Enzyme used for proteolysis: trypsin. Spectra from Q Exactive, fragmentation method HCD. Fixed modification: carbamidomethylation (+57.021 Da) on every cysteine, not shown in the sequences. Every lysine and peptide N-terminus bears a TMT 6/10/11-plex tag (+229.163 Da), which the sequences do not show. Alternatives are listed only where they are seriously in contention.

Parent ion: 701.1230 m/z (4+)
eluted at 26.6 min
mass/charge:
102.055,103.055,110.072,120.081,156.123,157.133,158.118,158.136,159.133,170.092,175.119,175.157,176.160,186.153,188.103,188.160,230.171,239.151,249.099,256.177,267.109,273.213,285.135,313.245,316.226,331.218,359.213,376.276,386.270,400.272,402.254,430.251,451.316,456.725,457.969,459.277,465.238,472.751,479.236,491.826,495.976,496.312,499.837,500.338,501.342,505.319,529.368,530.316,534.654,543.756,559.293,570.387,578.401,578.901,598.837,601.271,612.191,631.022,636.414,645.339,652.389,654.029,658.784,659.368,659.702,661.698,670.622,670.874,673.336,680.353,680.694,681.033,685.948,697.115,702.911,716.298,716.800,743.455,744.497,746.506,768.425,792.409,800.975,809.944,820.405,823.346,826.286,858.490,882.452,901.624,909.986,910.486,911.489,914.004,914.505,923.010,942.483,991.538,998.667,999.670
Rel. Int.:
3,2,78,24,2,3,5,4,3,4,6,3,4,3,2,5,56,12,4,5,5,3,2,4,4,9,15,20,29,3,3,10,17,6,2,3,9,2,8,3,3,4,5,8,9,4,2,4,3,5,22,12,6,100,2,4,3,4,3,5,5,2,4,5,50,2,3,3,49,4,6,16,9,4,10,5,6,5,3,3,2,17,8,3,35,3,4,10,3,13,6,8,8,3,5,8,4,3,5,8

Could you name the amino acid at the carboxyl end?
Lysine (K).

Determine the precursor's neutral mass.
That works out to 2800.463 Da: (m/z − 1.00728) × 4.

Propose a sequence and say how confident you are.
EAENFHEDDDVDVRPAKK (99%)

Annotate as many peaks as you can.
m/z 102.055: imm. E
m/z 110.072: imm. H
m/z 120.081: imm. F
m/z 230.171: cleaved tag
m/z 249.099: int(HE-H2O)
m/z 256.177: int(VR)
m/z 267.109: int(HE)
m/z 285.135: int(FH)
m/z 331.218: a1
m/z 359.213: b1
m/z 376.276: y1
m/z 386.270: y6+++
m/z 402.254: a2
m/z 430.251: b2
m/z 451.316: y4++
m/z 479.236: b6++
m/z 495.976: y9+++
m/z 496.312: y9+++ isotope
m/z 529.368: y5++
m/z 543.756: b7++
m/z 559.293: b3
m/z 570.387: y6-NH3++
m/z 578.901: y6++
m/z 601.271: b8++
m/z 636.414: y7++
m/z 645.339: a4
m/z 658.784: b9++
m/z 673.336: b4
m/z 685.948: y8++
m/z 716.298: b10++
m/z 716.800: b10++ isotope
m/z 743.455: y9++
m/z 792.409: a5
m/z 800.975: y10++
m/z 820.405: b5
m/z 823.346: b12++
m/z 858.490: y11++
m/z 901.624: y4
m/z 914.004: y12-H2O++
m/z 914.505: y12-NH3++
m/z 923.010: y12++
m/z 991.538: y13++

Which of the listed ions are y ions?
y1, y4, y5, y6, y7, y8, y9, y10, y11, y12 and y13.

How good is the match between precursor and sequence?
The theoretical m/z is 701.1223, which gives an error of +1.0 ppm.

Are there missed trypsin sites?
1, on the C-terminal side of K17.

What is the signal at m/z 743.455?
The ion at m/z 743.455 is y9++, corresponding to the last 9 residues (DVDVRPAKK), charge 2+.